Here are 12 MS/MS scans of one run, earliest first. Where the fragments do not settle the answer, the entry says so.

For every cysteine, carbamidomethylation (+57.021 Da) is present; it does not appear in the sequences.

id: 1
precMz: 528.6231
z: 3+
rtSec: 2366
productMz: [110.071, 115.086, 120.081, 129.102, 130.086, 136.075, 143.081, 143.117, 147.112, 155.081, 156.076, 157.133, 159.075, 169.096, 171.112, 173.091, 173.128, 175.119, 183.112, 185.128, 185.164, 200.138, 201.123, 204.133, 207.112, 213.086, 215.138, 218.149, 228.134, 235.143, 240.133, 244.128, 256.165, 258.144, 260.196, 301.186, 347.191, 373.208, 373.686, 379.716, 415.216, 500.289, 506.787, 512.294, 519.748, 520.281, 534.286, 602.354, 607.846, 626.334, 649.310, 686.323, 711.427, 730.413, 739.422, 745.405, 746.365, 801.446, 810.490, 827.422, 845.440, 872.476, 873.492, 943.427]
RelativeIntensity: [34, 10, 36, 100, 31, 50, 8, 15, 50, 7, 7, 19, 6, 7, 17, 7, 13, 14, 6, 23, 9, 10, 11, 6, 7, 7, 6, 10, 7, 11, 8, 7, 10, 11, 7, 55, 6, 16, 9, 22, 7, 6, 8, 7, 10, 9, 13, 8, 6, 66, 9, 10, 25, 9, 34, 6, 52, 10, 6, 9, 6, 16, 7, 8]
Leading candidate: ARAAAANIVPN(deam)STGAAK 98%
Molecular formula: C66H114N22O23
Annotation:
  129.102 y1-H2O
  130.086 y1-NH3
  147.112 y1
  200.138 y2-H2O
  201.123 y2-NH3
  218.149 y2
  373.686 y8(2+)
  512.294 b6
  534.286 y6
  626.334 b7
  649.310 y7
  711.427 a8
  739.422 b8
  746.365 y8
  827.422 y9-H2O
  845.440 y9

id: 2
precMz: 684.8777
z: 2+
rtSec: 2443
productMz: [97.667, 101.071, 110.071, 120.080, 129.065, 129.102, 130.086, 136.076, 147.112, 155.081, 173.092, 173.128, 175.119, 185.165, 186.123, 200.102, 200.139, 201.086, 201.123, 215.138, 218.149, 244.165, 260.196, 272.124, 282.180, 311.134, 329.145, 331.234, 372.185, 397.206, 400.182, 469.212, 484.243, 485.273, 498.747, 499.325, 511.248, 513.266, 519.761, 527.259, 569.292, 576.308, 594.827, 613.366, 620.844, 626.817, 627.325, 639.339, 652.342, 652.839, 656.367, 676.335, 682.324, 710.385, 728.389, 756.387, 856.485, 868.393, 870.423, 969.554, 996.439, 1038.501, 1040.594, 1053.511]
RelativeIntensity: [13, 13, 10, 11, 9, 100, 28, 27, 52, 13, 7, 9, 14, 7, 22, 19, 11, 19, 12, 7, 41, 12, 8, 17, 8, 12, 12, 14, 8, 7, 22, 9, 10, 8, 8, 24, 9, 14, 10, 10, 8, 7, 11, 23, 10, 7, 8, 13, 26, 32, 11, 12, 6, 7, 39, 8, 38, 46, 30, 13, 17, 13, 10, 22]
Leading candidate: GAAQ(deam)ALKDNPALAK 98%
Molecular formula: C59H101N17O20
Annotation:
  101.071 a2
  129.065 b2
  129.102 y1-H2O
  130.086 y1-NH3
  147.112 y1
  173.092 int(AQ(deam)-CO)
  200.102 b3
  200.139 y2-H2O
  201.086 int(AQ(deam))
  201.123 y2-NH3
  218.149 y2
  272.124 int(AAQ(deam))
  282.180 int(PAL)
  311.134 b4-H2O
  329.145 b4
  331.234 y3
  372.185 a5
  400.182 b5
  484.243 b10(2+)
  485.273 a6
  499.325 y5
  511.248 b11-NH3(2+)
  513.266 b6
  519.761 b11(2+)
  576.308 b12(2+)
  613.366 y6
  620.844 y12(2+)
  656.367 y13(2+)
  710.385 y7-H2O
  728.389 y7
  756.387 b8
  856.485 y8
  870.423 b9
  969.554 y9
  1038.501 b11
  1040.594 y10

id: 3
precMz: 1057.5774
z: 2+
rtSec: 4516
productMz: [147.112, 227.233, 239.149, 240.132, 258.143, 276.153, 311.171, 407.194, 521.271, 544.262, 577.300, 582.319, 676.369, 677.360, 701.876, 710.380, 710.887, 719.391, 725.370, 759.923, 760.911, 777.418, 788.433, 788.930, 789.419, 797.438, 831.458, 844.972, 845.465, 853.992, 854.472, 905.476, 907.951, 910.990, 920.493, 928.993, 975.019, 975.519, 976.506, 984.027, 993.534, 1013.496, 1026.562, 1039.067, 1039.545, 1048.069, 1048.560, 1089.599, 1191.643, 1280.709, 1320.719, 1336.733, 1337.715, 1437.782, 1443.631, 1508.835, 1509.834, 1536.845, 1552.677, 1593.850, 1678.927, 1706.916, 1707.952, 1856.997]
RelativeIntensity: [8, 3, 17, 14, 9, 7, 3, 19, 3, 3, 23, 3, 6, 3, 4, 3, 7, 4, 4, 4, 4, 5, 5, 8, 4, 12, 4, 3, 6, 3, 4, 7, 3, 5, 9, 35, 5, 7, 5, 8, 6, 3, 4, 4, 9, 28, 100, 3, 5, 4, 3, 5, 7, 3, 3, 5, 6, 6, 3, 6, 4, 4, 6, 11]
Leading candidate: QKPGQSRLELAGATVGIMEK via the M+1 peak 99%
Molecular formula: C90H157N27O29S
Annotation:
  147.112 y1
  239.149 b2-H2O
  240.132 b2-NH3
  258.143 y2-H2O
  276.153 y2
  407.194 y3
  577.300 y5
  676.369 y6
  710.380 b14-H2O(2+)
  710.887 b14-NH3(2+)
  719.391 b14(2+)
  759.923 b15-H2O(2+)
  777.418 y7
  788.433 b16-H2O(2+)
  788.930 b16-NH3(2+)
  797.438 b16(2+)
  844.972 b17-H2O(2+)
  845.465 b17-NH3(2+)
  853.992 b17(2+)
  905.476 y9
  910.990 b18-NH3(2+)
  920.493 y18-NH3(2+)
  928.993 y18(2+)
  975.019 b19-H2O(2+)
  975.519 b19-NH3(2+)
  976.506 y10
  984.027 b19(2+)
  1048.069 p-H2O(2+)
  1048.560 p-NH3(2+)
  1089.599 y11
  1191.643 b11-NH3
  1336.733 b13
  1437.782 b14
  1536.845 b15
  1593.850 b16
  1856.997 y18

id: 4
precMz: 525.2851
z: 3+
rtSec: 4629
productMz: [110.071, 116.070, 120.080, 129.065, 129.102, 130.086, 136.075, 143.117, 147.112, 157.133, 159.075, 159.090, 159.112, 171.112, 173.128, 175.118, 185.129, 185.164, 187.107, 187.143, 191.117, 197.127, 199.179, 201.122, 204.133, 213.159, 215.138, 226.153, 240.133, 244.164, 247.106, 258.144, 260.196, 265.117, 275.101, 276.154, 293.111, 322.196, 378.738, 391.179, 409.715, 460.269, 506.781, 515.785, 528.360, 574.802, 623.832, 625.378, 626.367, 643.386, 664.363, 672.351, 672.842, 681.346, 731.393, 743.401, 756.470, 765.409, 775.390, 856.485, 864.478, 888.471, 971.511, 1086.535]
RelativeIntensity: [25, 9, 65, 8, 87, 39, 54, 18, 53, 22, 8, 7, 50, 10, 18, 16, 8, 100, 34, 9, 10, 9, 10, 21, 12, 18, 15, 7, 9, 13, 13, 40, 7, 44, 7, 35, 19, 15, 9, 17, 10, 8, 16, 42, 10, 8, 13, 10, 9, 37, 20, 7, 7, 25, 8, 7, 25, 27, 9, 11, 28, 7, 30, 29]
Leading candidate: LVDSGTLIRLN(deam)DEK 95%
Molecular formula: C67H116N18O25
Annotation:
  129.102 y1-H2O
  130.086 y1-NH3
  147.112 y1
  185.164 a2
  213.159 b2
  258.144 y2-H2O
  276.154 y2
  391.179 y3
  623.832 y11(2+)
  681.346 y12(2+)
  775.390 y6
  888.471 y7

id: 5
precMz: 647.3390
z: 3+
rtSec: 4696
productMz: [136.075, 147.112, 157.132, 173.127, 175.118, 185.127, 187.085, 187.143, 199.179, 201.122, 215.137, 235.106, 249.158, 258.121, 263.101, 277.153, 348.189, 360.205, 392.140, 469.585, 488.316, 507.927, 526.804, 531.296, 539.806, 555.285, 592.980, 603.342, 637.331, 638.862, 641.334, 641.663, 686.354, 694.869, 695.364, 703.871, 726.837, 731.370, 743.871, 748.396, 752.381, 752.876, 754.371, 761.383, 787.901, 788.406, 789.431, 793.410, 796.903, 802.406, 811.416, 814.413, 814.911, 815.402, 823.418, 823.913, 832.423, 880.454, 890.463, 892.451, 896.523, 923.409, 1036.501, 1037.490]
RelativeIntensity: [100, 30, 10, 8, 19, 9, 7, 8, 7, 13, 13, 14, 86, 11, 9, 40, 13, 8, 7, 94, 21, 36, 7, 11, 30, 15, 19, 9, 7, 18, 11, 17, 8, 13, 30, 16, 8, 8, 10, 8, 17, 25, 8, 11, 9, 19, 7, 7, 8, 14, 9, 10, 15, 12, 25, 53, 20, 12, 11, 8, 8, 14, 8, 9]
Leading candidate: YLAAN(deam)NVDRYRDLISR 98%
Molecular formula: C84H134N26O27
Annotation:
  136.075 Y immonium
  157.132 int(LA-CO)
  173.127 int(IS-CO)
  175.118 y1
  185.127 int(LA)
  201.122 int(IS)
  249.158 a2
  277.153 b2
  348.189 b3
  488.316 y4
  531.296 y8-NH3(2+)
  539.806 y8(2+)
  555.285 y14(3+)
  592.980 y15(3+)
  603.342 y5
  641.334 p-H2O(3+)
  641.663 p-NH3(3+)
  694.869 y11-H2O(2+)
  695.364 y11-NH3(2+)
  703.871 y11(2+)
  726.837 b12(2+)
  752.381 y12-H2O(2+)
  752.876 y12-NH3(2+)
  761.383 y12(2+)
  787.901 y13-H2O(2+)
  796.903 y13(2+)
  823.418 y14-H2O(2+)
  823.913 y14-NH3(2+)
  832.423 y14(2+)
  880.454 y15-NH3(2+)

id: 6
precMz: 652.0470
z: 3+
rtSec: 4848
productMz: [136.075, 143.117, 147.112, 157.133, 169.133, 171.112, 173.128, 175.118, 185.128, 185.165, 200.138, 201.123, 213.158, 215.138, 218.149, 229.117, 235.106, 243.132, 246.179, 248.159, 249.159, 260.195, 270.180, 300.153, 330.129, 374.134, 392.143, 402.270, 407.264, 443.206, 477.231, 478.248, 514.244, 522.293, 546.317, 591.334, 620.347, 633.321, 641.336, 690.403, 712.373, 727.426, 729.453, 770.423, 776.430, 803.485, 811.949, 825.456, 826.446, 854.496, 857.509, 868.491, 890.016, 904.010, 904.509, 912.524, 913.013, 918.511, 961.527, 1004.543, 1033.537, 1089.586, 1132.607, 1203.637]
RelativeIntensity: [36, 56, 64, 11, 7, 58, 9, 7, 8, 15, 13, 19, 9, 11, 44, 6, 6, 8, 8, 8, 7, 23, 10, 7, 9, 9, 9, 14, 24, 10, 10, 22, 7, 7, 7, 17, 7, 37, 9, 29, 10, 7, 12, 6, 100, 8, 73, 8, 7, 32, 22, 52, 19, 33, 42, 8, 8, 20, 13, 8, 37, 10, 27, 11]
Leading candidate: VARANEALLTRQLDAIAK via the M+1 peak 90%
Molecular formula: C84H149N27O26
Annotation:
  143.117 a2
  147.112 y1
  157.133 int(AL-CO)
  171.112 b2
  185.128 int(AL)
  200.138 y2-H2O
  201.123 y2-NH3
  215.138 int(LT)
  218.149 y2
  229.117 int(LD)
  300.153 int(LDA)
  402.270 y4
  641.336 b6
  712.373 b7
  776.430 b14(2+)
  811.949 b15(2+)
  825.456 b8
  868.491 b16(2+)
  904.010 b17(2+)
  904.509 b17(2+) 13C

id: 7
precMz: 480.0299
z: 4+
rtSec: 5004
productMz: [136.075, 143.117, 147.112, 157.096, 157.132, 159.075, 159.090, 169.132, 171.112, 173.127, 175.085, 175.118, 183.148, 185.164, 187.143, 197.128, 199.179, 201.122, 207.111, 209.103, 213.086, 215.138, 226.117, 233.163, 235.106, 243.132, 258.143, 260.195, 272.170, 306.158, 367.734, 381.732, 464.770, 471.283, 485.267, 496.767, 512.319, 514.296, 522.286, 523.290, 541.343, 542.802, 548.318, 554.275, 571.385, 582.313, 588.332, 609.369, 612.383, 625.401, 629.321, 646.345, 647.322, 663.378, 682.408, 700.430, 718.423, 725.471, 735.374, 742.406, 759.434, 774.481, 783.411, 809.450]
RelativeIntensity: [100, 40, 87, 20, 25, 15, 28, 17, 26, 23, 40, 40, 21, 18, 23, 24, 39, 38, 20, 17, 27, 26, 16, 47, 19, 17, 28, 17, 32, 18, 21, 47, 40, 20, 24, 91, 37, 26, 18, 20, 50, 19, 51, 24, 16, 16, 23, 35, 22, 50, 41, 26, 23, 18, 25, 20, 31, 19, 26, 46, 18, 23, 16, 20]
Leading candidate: RLLELHAPDIIVRN(deam)EK 95%
Molecular formula: C85H145N25O25
Annotation:
  147.112 y1
  258.143 y2-H2O
  381.732 b6(2+)
  485.267 y8-H2O(2+)
  512.319 b4
  523.290 b9(2+)
  542.802 y9(2+)
  625.401 b5
  629.321 y5-NH3
  646.345 y5
  742.406 y6-NH3
  759.434 y6

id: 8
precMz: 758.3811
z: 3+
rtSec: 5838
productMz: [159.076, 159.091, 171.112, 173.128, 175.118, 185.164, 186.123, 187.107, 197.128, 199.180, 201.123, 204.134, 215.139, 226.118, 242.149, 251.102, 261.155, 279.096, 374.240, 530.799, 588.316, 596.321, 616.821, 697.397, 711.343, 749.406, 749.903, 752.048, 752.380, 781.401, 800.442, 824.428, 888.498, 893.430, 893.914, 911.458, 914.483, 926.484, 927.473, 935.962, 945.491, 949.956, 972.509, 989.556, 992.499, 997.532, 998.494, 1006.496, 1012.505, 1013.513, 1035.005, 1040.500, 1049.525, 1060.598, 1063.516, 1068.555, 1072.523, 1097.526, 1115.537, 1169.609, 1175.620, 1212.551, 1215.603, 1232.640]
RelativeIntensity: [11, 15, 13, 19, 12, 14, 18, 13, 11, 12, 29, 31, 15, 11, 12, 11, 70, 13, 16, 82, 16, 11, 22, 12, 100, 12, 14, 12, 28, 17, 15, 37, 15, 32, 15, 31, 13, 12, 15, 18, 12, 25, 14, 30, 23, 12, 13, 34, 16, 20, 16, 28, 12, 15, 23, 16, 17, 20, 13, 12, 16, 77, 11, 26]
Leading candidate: RYIYDLSEGDATMRNLLGGK via the M+1 peak 90%
Molecular formula: C98H158N28O32S
Annotation:
  171.112 int(LG)
  173.128 int(LS-CO)
  186.123 y2-H2O
  187.107 y2-NH3
  201.123 int(LS)
  204.134 y2
  251.102 int(YD-CO)
  261.155 y3
  279.096 int(YD)
  374.240 y4
  530.799 y10(2+)
  588.316 y11(2+)
  596.321 b4
  616.821 y12(2+)
  711.343 b5
  752.048 p-H2O(3+)
  752.380 p-NH3(3+)
  781.401 y15(2+)
  824.428 b6
  888.498 y8
  911.458 b7
  949.956 b16(2+)
  989.556 y9
  1006.496 b17(2+)
  1012.505 a8
  1013.513 a8 13C
  1035.005 b18(2+)
  1040.500 b8
  1049.525 y19-H2O(2+)
  1060.598 y10
  1063.516 b19(2+)
  1097.526 b9
  1175.620 y11
  1212.551 b10
  1215.603 y12-NH3
  1232.640 y12

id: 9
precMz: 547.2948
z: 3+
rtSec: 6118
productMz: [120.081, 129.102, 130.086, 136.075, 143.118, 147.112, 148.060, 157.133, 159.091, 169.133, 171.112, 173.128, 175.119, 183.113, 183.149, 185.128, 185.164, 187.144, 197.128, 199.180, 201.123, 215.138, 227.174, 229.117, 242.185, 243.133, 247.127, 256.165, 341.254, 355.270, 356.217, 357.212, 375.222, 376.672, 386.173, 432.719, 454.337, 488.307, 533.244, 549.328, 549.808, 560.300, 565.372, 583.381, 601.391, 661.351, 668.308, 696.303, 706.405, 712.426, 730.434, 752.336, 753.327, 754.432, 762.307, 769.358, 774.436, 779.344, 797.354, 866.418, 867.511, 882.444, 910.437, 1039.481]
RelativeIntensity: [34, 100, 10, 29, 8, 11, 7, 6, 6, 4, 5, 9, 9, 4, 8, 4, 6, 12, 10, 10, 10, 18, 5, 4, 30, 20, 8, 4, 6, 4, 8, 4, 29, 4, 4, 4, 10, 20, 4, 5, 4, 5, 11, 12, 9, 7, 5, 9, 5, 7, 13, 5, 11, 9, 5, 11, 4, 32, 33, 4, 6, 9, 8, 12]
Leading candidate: N(deam)NRFYTIEILKVE 75%; else NN(deam)RFYTIEILKVE 20%
Same sequence; the site is what is uncertain.
Annotation (top candidate):
  120.081 F immonium
  136.075 Y immonium
  148.060 y1
  229.117 y2-H2O
  247.127 y2
  341.254 int(LKV)
  355.270 int(ILK)
  356.217 int(IEI)
  357.212 y3-H2O
  375.222 y3
  386.173 b3
  454.337 int(ILKV)
  488.307 y4
  533.244 b4
  583.381 y5-H2O
  601.391 y5
  668.308 a5
  696.303 b5
  712.426 y6-H2O
  730.434 y6
  769.358 a6
  779.344 b6-H2O
  797.354 b6
  882.444 a7
  910.437 b7
  1039.481 b8

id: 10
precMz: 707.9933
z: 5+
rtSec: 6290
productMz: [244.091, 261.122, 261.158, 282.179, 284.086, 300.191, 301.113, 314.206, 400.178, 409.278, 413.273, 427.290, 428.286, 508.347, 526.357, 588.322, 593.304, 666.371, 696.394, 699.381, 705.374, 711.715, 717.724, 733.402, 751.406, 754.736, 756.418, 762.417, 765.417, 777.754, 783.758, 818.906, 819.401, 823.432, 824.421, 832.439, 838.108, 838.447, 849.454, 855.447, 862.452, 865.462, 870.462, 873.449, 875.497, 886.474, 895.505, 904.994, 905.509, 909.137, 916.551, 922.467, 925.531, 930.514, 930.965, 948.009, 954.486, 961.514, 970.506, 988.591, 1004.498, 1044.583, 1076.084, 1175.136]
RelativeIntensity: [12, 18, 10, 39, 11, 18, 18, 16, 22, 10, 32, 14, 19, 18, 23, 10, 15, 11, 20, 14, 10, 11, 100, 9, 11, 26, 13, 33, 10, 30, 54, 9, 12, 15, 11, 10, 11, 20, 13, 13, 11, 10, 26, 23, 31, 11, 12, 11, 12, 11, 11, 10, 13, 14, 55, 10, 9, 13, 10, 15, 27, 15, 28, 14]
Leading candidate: VTVLIVGQDPYPTPGHAM(ox)GLSFSLRPEVKPLAK via the M+2 peak 70%; else VTVLIVGQDPYPTP(ox)GHAMGLSFSLRPEVKPLAK via the M+2 peak 15%; else VTVLIVGQDPYPTPGHAMGLSFSLRP(ox)EVKPLAK via the M+2 peak 5%
Same sequence; the site is what is uncertain.
Annotation (top candidate):
  244.091 int(QD)
  261.122 int(PY)
  282.179 b3-H2O
  300.191 b3
  301.113 int(GQD)
  314.206 y3-NH3
  400.178 int(VGQD)
  413.273 b4
  427.290 int(TVLI)
  428.286 y4
  508.347 b5-H2O
  526.357 b5
  666.371 y18(3+)
  717.724 y20(3+)
  751.406 y21(3+)
  783.758 y22(3+)
  838.108 y23(3+)
  838.447 y23(3+) 13C
  870.462 y24(3+)
  873.449 b17(2+)
  925.531 b9
  930.514 y17(2+)
  970.506 y27(3+)
  1076.084 y20(2+)
  1175.136 y22(2+)

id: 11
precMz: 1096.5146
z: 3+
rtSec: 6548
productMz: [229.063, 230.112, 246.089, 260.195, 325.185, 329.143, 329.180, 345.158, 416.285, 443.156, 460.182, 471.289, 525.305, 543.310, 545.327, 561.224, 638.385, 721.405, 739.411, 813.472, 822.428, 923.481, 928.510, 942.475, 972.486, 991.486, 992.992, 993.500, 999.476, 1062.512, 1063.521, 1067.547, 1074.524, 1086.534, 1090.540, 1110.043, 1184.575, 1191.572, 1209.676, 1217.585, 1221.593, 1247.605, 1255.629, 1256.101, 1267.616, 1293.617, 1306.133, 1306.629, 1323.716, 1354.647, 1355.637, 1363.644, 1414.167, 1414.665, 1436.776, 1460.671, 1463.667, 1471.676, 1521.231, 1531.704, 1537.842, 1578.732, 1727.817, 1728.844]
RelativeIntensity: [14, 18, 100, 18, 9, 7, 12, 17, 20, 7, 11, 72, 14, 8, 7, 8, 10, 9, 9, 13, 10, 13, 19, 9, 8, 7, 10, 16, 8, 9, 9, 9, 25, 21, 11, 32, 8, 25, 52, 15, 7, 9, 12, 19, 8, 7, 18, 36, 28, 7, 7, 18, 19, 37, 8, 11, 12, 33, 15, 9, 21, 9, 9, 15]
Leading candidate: MNVDTDTQYAYTRPVAGWMYTNYEGVLK via the M+1 peak 99%
Molecular formula: C147H216N36O46S2
Annotation:
  229.063 b2-NH3
  230.112 int(TQ)
  246.089 b2
  260.195 y2
  325.185 int(PVAG)
  329.143 int(NVD)
  345.158 b3
  416.285 y4
  443.156 b4-NH3
  460.182 b4
  545.327 y5
  561.224 b5
  822.428 y7
  923.481 y8
  942.475 y16(2+)
  992.992 y17(2+)
  993.500 y17(2+) 13C
  1074.524 y18(2+)
  1086.534 y9
  1110.043 y19(2+)
  1191.572 y20(2+)
  1217.585 y10
  1306.133 y22(2+)
  1306.629 y22(2+) 13C
  1354.647 y23-H2O(2+)
  1363.644 y23(2+)
  1414.167 y24(2+)
  1414.665 y24(2+) 13C
  1460.671 y12
  1471.676 y25(2+)
  1521.231 y26(2+)
  1531.704 y13
  1727.817 y15

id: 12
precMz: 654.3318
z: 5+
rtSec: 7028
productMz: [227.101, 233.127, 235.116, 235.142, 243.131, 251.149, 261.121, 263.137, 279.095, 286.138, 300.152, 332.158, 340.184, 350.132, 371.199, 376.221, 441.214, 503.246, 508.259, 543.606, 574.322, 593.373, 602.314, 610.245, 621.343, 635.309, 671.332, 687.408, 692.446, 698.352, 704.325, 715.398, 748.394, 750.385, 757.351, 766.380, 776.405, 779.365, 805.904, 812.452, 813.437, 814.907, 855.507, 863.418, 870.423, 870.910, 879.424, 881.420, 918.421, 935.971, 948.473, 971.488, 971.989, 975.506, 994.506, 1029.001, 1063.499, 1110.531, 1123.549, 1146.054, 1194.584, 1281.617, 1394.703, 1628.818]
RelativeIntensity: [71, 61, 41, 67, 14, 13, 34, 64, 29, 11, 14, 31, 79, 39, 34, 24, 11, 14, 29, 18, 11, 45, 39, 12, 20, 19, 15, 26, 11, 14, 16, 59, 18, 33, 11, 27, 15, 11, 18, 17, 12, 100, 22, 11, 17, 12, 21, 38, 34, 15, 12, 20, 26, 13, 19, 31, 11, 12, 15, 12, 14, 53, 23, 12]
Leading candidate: YVLPELPYAYDALEPHISAEIMELHHSK via the M+2 peak 99%
Molecular formula: C151H225N35O44S
Annotation:
  227.101 int(PE)
  233.127 int(PY-CO)
  235.116 int(PH)
  235.142 a2
  243.131 int(EL)
  251.149 int(HI)
  261.121 int(PY)
  263.137 b2
  279.095 int(YD)
  300.152 int(DAL)
  332.158 int(PYA)
  340.184 int(LPE)
  350.132 int(AYD)
  371.199 y3
  376.221 b3
  441.214 y7(2+)
  503.246 int(ELPY)
  508.259 y4
  543.606 y14(3+)
  574.322 a5
  602.314 b5
  610.245 int(PYAYD)
  621.343 y5
  635.309 int(PHISAE)
  671.332 int(PELPYA)
  715.398 b6
  750.385 y6
  766.380 y13(2+)
  805.904 y14-H2O(2+)
  812.452 b7
  814.907 y14(2+)
  863.418 y7-H2O
  870.423 y15-H2O(2+)
  870.910 y15-NH3(2+)
  879.424 y15(2+)
  881.420 y7
  935.971 y16(2+)
  971.488 y17(2+)
  971.989 y17(2+) 13C
  975.506 b8
  994.506 y8
  1029.001 y18(2+)
  1110.531 y19(2+)
  1123.549 y9
  1146.054 y20(2+)
  1194.584 y10
  1281.617 y11
  1394.703 y12
  1628.818 y14

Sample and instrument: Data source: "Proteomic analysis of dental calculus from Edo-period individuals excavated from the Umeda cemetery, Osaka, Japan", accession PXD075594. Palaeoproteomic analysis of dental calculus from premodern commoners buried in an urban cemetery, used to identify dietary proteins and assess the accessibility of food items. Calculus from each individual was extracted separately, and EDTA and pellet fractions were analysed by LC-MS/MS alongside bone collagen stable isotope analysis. Calculus (<10 mg) decalcified with EDTA (Tryps-IN protocol); EDTA supernatant and washed pellet fractions digested with trypsin and Lys-C, C18 StageTip cleanup; LC-MS/MS on Orbitrap Q Exactive Plus. Recorded for this sample: organism: Homo sapiens; material: dental calculus (archaeological). Digestion of the proteins employed trypsin. Instrument: Q Exactive Plus; fragmentation: HCD.